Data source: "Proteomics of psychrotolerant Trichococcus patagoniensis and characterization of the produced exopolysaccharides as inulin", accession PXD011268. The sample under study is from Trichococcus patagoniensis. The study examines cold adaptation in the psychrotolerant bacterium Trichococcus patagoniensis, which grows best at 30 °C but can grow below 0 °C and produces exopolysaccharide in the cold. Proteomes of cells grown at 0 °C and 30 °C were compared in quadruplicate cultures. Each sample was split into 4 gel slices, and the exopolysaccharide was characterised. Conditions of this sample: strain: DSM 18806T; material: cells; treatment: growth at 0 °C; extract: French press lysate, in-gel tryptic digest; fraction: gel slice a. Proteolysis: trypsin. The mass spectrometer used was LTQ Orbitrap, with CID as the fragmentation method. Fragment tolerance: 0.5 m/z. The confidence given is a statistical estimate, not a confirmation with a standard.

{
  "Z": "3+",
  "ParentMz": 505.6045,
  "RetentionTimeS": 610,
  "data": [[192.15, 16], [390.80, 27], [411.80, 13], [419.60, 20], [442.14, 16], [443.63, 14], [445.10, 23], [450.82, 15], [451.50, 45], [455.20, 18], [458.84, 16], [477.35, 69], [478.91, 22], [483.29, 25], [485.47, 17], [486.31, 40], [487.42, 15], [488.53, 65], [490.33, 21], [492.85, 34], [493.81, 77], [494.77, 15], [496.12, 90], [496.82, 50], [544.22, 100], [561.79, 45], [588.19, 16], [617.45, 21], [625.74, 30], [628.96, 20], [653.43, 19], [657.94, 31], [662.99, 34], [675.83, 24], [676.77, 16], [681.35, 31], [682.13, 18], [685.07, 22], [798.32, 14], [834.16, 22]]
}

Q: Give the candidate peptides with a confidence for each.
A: YTQKTVIHPENGK
Confidence: 99%

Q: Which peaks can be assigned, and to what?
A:
544.22 → y5
477.35 → b8-H2O^2+
561.79 → y10^2+
451.50 → y12^3+
486.31 → b8^2+
681.35 → y6
625.74 → y11^2+
685.07 → b12^2+

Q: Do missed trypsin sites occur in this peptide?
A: The chain stayed uncut after K4, which makes 1.

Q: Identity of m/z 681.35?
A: The identity of the m/z 681.35 peak is y6: the last 6 residues (HPENGK), charge 1+.

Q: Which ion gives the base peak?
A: For m/z 544.22, the assignment is y5: the last 5 residues (PENGK), charge 1+.